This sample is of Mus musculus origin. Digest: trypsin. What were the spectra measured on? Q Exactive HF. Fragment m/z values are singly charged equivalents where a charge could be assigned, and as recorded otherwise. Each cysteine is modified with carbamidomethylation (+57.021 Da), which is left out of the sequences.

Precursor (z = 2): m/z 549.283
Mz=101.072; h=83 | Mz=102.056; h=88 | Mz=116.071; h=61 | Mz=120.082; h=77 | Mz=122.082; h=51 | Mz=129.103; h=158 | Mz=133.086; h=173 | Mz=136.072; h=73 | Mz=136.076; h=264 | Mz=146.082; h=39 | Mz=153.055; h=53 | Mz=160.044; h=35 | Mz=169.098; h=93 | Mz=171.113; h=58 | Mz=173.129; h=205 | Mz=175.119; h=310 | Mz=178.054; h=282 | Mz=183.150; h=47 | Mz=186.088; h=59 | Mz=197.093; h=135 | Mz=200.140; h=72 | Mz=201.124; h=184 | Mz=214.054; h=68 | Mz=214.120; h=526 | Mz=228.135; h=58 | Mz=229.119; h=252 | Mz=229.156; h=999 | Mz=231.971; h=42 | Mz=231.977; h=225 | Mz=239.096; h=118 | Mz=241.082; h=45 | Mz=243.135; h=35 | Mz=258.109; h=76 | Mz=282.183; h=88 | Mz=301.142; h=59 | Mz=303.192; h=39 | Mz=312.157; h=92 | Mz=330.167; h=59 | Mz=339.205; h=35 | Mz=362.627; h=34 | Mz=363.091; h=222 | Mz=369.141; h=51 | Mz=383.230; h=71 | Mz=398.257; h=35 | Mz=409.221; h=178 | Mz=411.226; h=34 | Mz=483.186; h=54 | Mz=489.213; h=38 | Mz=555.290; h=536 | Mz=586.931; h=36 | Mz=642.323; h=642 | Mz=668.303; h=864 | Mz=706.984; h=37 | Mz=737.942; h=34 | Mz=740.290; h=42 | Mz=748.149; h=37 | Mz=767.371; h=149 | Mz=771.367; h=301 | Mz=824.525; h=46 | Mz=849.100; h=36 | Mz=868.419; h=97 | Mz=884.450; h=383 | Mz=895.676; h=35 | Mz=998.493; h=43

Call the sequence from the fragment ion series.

The precursor at m/z 549.283 with charge 2+ has a neutral mass of 1096.551 Da.

The y ladder begins at 19.018 (water plus a proton) and is read from the C-terminus:
y1 175.119: +156.101 = R
y ion 555.290: +380.171 = a gap (residues unknown)
y ion 642.323: +87.033 = S
y ion 771.367: +129.044 = E
y ion 884.450: +113.083 = L/I
y ion 998.493: +114.043 = N
From the last y ion up to MH+: 99.07 = V

From these steps alone: VNLES<380.171>R. Any L could be I.

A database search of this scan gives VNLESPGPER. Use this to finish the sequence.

380.171: PGPE, 380.170 by calculation
Calculated mass 1096.551 Da; observed 1096.551 Da.

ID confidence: 99%
Annotation: imm E (102.056) | y_1 (175.119) | b_2-NH3 (197.093) | b_2 (214.120) | LES-H2O internal (312.157) | LES internal (330.167) | y_5 (555.290) | y_6 (642.323) | y_7 (771.367) | y_8 (884.450) | y_9 (998.493)